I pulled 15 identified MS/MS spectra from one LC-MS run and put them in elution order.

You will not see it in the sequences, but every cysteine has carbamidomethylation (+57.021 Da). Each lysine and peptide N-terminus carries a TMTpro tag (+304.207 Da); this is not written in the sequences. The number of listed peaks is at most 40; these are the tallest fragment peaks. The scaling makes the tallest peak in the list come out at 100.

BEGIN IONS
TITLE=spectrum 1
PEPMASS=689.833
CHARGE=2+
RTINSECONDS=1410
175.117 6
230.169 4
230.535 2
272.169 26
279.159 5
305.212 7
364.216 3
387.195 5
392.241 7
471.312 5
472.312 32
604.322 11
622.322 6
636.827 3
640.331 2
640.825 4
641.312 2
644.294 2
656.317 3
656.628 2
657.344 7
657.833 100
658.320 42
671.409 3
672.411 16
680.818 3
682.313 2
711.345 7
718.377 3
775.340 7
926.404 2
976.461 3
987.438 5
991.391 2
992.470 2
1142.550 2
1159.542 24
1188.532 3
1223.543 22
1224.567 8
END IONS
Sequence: SPDNPM[Oxidation]NQR, probability 90%
Modifications: oxidation on M6 | Formula: C49[13C]7H92N16[15N]2O20S | Calculated monoisotopic mass: 1377.6632 Da | Bonds covered: 4 of 8
Peak assignments:
657.833,parent-CH4SO^2
604.322,b3
305.212,cleaved tag
392.241,b1
775.340,y6
711.345,y6-CH4SO
175.117,y1
987.438,y8
680.818,parent-H2O^2
718.377,b4
644.294,y5-NH3

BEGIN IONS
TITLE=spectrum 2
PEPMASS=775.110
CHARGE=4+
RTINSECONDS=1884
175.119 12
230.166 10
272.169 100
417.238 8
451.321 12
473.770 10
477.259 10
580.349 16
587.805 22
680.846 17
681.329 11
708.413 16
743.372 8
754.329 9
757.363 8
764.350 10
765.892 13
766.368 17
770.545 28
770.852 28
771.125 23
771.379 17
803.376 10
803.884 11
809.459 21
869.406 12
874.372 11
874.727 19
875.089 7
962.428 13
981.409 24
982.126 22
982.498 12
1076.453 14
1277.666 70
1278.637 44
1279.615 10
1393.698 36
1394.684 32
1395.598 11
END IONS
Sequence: GDLSRPEDADTSGPCCEHTQEK, probability 90%
Modifications: only the fixed ones | Formula: C113[13C]14H203N33[15N]4O48S2 | Calculated monoisotopic mass: 3096.4374 Da | Bonds covered: 9 of 21 | From protein: Tether containing UBX domain for GLUT4 (ASPSCR1, Q9BZE9) | Taxon: Homo sapiens
Peak assignments:
770.852,parent-NH3^4
587.805,b8^2
809.459,y4
680.846,b10^2
766.368,b12-NH3^2
708.413,y3
1076.453,b17^2
962.428,y14^2
451.321,y1
869.406,y12^2
803.884,b13^2 iso1
477.259,b2
473.770,y5^2
803.376,b13^2
417.238,b5^2

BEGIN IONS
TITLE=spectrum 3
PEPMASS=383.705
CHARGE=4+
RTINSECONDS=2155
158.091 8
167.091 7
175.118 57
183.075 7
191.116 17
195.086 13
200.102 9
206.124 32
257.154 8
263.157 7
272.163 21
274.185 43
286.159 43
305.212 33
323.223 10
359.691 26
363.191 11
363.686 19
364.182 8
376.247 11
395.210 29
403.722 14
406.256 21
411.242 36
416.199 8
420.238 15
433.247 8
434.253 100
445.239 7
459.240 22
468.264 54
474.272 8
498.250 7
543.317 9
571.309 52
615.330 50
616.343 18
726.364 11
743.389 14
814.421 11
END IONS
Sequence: EHFAQFGHVR, probability 99%
Modifications: only the fixed ones | Formula: C64[13C]7H103N19[15N]2O17 | Calculated monoisotopic mass: 1530.8016 Da | Bonds covered: 9 of 9
Peak assignments:
434.253,b1
175.118,y1
468.264,y4
571.309,b2
615.330,y5
274.185,y2
286.159,b2^2
411.242,y3
305.212,cleaved tag
206.124,y3^2
395.210,b4^2
359.691,b3^2
459.240,b5^2
406.256,a1
363.686,y6-NH3^2
743.389,y6
195.086,int. GH
814.421,y7
726.364,y6-NH3
200.102,int. AQ
543.317,a2
257.154,y2-NH3
158.091,y1-NH3
167.091,int. GH-CO

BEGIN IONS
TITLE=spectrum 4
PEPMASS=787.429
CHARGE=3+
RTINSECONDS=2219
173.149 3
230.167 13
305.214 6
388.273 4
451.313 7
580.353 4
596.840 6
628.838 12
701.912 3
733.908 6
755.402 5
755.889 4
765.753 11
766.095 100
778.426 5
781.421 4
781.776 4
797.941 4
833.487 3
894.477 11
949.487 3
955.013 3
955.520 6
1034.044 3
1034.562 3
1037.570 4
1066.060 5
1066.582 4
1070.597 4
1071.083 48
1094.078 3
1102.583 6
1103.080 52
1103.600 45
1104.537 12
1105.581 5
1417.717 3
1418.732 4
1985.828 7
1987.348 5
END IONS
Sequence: M[Oxidation]GGEEKPIGAGEEK, probability 90%
Modifications: oxidation on M1 | Formula: C83[13C]21H173N19[15N]6O33S | Calculated monoisotopic mass: 2359.2875 Da | Bonds covered: 7 of 13 | From protein: Threonine--tRNA ligase 1, cytoplasmic (TARS1, P26639) | Taxon: Homo sapiens
Peak assignments:
766.095,parent-CH4SO^3
628.838,b6^2
894.477,y6
451.313,y1
305.214,cleaved tag
955.520,y13^2 iso1
733.908,b8^2
781.776,parent-NH3^3
797.941,b10^2
580.353,y2
781.421,parent-H2O^3
955.013,y13^2
833.487,y10^2

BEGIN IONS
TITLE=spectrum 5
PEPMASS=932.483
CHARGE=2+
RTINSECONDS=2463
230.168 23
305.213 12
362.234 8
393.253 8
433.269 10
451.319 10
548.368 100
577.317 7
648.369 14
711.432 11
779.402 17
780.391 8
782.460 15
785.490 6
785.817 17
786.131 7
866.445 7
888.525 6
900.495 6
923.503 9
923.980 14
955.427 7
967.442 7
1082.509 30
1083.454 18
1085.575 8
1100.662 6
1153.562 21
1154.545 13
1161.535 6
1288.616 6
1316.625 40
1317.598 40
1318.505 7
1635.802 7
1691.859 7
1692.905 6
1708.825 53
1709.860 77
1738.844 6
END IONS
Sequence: GAGSAMSTDAYPK, probability 99%
Modifications: only the fixed ones | Formula: C68[13C]14H132N16[15N]4O26S | Calculated monoisotopic mass: 1862.9693 Da | Bonds covered: 10 of 12 | From protein: Synaptosomal-associated protein 29 (SNAP29, O95721) | Taxon: Homo sapiens
Peak assignments:
548.368,y2
1316.625,b11
1082.509,b9
1153.562,b10
779.402,b6
782.460,y4
923.980,parent-NH3^2
648.369,b5
305.213,cleaved tag
711.432,y3
433.269,b2
451.319,y1
923.503,parent-H2O^2
362.234,b1
1085.575,y7
577.317,b4
866.445,b7
1288.616,a11

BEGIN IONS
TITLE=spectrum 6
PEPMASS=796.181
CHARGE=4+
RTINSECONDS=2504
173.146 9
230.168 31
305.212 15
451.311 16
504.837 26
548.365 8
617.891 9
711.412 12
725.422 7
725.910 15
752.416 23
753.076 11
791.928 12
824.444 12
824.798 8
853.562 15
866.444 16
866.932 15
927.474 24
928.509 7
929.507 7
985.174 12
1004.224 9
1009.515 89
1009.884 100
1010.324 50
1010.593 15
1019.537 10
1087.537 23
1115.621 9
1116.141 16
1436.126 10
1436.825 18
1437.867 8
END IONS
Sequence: SLAKPETDKEQDSEMEK, probability 90%
Modifications: only the fixed ones | Formula: C112[13C]28H233N25[15N]8O46S | Calculated monoisotopic mass: 3180.7330 Da | Bonds covered: 6 of 16 | From protein: Nuclear autoantigenic sperm protein (NASP, P49321) | Taxon: Homo sapiens
Peak assignments:
504.837,b4^2
927.474,y5
752.416,b12^3
1087.537,y13^2
866.444,y9^2
451.311,y1
725.910,b8^2
305.212,cleaved tag
824.444,b14^3
711.412,y3
791.928,parent-NH3^4
617.891,b6^2
548.365,a3

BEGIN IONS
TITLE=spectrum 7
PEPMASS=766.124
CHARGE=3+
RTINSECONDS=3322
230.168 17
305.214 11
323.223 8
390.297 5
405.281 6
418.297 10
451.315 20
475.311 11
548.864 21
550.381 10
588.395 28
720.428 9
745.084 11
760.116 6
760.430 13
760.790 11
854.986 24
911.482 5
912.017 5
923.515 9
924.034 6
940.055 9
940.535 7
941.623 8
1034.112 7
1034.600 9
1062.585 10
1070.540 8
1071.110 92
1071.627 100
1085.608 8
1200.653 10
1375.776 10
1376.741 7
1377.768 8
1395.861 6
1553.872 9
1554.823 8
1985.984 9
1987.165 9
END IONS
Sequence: LGLPGDEVDNKVK, probability 99%
Modifications: only the fixed ones | Formula: C84[13C]21H177N19[15N]6O30 | Calculated monoisotopic mass: 2295.3620 Da | Bonds covered: 8 of 12 | From protein: DNA-dependent protein kinase catalytic subunit (PRKDC, P78527) | Taxon: Homo sapiens
Peak assignments:
588.395,b3
854.986,y10^2
548.864,y4^2
451.315,y1
760.430,parent-NH3^3
475.311,b2
1200.653,b9
550.381,y2
418.297,b1
940.055,y12^2
720.428,y7^2
923.515,b12^2
1085.608,b8
760.116,parent-H2O^3
390.297,a1

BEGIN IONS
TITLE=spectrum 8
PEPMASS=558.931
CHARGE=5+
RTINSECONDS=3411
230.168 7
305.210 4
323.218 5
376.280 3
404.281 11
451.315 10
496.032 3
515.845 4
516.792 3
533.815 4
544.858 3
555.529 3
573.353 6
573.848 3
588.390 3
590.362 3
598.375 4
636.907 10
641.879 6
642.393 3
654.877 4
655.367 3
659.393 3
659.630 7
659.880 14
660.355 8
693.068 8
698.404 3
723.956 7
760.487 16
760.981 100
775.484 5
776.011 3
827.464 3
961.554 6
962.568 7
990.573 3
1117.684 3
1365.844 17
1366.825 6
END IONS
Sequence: VKDDIESLHDKFK, probability 90%
Modifications: only the fixed ones | Formula: C102[13C]28H212N22[15N]8O35 | Calculated monoisotopic mass: 2789.6434 Da | Bonds covered: 10 of 12
Peak assignments:
404.281,b1
451.315,y1
573.353,y4^2
641.879,y5^2
598.375,y2
533.815,b4^2
515.845,y3^2
305.210,cleaved tag
654.877,b6^2
698.404,b7^2
376.280,a1
590.362,b5^2
555.529,parent-NH3^5

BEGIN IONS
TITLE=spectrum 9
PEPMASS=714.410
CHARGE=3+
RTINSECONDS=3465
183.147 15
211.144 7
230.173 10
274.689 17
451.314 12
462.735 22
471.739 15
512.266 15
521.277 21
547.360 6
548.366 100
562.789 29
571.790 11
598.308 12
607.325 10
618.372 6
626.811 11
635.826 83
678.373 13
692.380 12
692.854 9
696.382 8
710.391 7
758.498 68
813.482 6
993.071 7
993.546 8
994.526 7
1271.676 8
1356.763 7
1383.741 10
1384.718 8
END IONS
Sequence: MHGGGPTVTAGLPLPK, probability 99%
Modifications: only the fixed ones | Formula: C84[13C]14H163N21[15N]4O25S | Calculated monoisotopic mass: 2140.2324 Da | Bonds covered: 8 of 15
Peak assignments:
548.366,y2
635.826,b11^2
758.498,y4
562.789,b9-H2O^2
462.735,b7-H2O^2
521.277,b8^2
274.689,y2^2
183.147,int. LP-CO
471.739,b7^2
512.266,b8-H2O^2
451.314,y1
598.308,b10-H2O^2
692.380,b12^2
571.790,b9^2
626.811,b11-H2O^2
607.325,b10^2
1383.741,b12
211.144,int. LP

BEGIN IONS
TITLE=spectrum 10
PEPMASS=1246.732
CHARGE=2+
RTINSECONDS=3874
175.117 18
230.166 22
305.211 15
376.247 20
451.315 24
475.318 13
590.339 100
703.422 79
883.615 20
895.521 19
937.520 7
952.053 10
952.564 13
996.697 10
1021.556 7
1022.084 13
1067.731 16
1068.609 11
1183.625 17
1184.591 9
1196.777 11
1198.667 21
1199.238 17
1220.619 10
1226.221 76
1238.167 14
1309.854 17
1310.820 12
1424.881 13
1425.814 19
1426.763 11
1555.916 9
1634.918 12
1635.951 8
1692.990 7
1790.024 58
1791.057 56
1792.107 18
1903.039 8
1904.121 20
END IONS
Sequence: AVDIPHMDIEALKK, probability 99%
Modifications: only the fixed ones | Formula: C94[13C]21H193N21[15N]6O30S | Calculated monoisotopic mass: 2491.4654 Da | Bonds covered: 13 of 13
Peak assignments:
590.339,b3
703.422,b4
1790.024,y10
451.315,y1
376.247,b1
883.615,y2
895.521,y10^2
1309.854,y6
1067.731,y4
305.211,cleaved tag
1424.881,y7
475.318,b2
1196.777,y5
952.053,y11^2
996.697,y3
1555.916,y8
937.520,b6
1692.990,y9

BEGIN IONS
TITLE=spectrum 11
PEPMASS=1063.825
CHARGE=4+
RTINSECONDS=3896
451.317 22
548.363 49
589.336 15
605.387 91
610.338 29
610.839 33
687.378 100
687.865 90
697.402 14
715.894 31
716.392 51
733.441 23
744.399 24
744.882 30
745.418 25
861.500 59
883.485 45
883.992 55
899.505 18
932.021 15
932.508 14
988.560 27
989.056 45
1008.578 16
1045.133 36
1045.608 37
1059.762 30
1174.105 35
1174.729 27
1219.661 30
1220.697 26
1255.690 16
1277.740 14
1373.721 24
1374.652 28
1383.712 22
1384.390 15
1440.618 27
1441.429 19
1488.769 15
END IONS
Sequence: RKELEQVCNPIISGLYQGAGGPGPGGFGAQGPK, probability 90%
Modifications: only the fixed ones | Formula: C170[13C]21H306N46[15N]6O54S | Calculated monoisotopic mass: 4251.3044 Da | Bonds covered: 13 of 32 | From protein: Heat shock 70 kDa protein 1A (HSPA1A, P0DMV8) | Taxon: Homo sapiens
Peak assignments:
687.378,y12^2
605.387,y3
861.500,y6
883.992,b9^2 iso1
716.392,y13^2 iso1
548.363,y2
989.056,b11^2 iso1
883.485,b9^2
610.839,y10^2 iso1
715.894,y13^2
1219.661,y10
610.338,y10^2
988.560,b11^2
744.399,y14^2
1373.721,y12
733.441,y4
451.317,y1
1008.578,y7
589.336,b9^3
932.021,b10^2

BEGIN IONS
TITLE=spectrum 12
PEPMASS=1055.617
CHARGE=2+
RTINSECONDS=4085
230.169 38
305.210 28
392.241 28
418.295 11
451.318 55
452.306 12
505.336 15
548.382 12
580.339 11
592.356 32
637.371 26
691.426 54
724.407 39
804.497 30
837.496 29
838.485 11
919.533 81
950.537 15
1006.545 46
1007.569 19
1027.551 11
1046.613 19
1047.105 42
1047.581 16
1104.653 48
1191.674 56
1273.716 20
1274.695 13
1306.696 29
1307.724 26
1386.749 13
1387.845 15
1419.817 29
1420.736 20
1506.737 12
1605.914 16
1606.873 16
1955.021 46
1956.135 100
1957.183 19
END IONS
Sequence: SISVIDSPGILSGEK, probability 90%
Modifications: only the fixed ones | Formula: C81[13C]14H162N18[15N]4O30 | Calculated monoisotopic mass: 2109.2178 Da | Bonds covered: 11 of 14 | From protein: EH domain-containing protein 4 (EHD4, Q9H223) | Taxon: Homo sapiens
Peak assignments:
919.533,b6
1191.674,y9
451.318,y1
691.426,b4
1104.653,y8
1047.105,parent-NH3^2
724.407,y4
592.356,b3
804.497,b5
837.496,y5
1306.696,y10
1419.817,y11
392.241,b1
305.210,cleaved tag
637.371,y3
1273.716,b10
1046.613,parent-H2O^2
1605.914,y13
505.336,b2

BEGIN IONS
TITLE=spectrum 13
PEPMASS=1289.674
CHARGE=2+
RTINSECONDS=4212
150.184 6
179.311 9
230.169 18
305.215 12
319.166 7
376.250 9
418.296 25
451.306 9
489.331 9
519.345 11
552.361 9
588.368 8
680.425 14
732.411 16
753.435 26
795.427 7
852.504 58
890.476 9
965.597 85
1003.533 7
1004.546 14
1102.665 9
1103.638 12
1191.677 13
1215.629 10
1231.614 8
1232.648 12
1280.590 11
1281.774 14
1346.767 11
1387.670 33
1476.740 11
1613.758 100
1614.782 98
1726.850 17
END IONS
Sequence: ITSFVIPEPSPTSQTIQEGSR, probability 90%
Modifications: only the fixed ones | Formula: C107[13C]7H185N27[15N]2O38 | Calculated monoisotopic mass: 2577.3611 Da | Bonds covered: 7 of 20
Peak assignments:
1613.758,y15
965.597,b6
852.504,b5
1387.670,y13
753.435,b4
418.296,b1
1726.850,y16
1191.677,b8
305.215,cleaved tag
519.345,b2
588.368,b3-H2O
319.166,y3

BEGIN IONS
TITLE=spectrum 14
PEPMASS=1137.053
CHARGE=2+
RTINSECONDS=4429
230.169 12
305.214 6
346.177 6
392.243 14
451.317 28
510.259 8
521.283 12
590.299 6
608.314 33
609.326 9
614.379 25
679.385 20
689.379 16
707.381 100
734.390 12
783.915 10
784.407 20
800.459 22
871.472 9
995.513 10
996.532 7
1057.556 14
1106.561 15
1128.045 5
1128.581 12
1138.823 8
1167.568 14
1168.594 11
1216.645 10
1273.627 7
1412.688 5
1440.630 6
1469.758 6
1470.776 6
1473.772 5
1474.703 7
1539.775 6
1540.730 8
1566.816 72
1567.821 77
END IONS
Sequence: SLGGDVASDGDFLIFEGNR, probability 90%
Modifications: only the fixed ones | Formula: C93[13C]7H154N24[15N]2O34 | Calculated monoisotopic mass: 2272.1296 Da | Bonds covered: 5 of 18
Peak assignments:
1106.561,b9
1167.568,y10
392.243,b1
734.390,b5
995.513,y8
346.177,y3
1128.045,parent-H2O^2
Apparently also in the isolation window: SESVPPVTDWAWYK (2+, m/z 1137.09): y1 451.317, b2 521.283, b3 608.314, y2 614.379, b4 707.381, y3 800.459, y9 1469.758, y10 1566.816

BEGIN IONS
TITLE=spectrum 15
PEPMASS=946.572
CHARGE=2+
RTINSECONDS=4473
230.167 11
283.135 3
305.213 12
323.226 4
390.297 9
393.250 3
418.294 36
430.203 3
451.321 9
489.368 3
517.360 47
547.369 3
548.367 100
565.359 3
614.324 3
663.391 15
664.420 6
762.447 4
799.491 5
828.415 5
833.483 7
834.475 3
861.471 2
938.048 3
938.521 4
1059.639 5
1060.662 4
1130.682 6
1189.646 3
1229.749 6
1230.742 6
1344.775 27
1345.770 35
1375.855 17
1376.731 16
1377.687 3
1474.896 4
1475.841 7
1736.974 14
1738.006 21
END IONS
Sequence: IVPGQFLAVDPK, probability 99%
Modifications: only the fixed ones | Formula: C77[13C]14H148N16[15N]4O22 | Calculated monoisotopic mass: 1891.1428 Da | Bonds covered: 8 of 11
Peak assignments:
548.367,y2
517.360,b2
418.294,b1
1345.770,b10 iso1
1344.775,b10
663.391,y3
305.213,cleaved tag
451.321,y1
390.297,a1
1230.742,b9 iso1
1229.749,b9
1130.682,b8
1059.639,b7
799.491,b5
430.203,int. PGQF
938.048,parent-NH3^2
614.324,int. PGQFLA
283.135,int. PGQ
489.368,a2

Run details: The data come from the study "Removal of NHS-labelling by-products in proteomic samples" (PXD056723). Species in the dataset: Homo sapiens and Bos taurus. enzyme=trypsin. Instrument used: Orbitrap Ascend. Fragmentation used: HCD.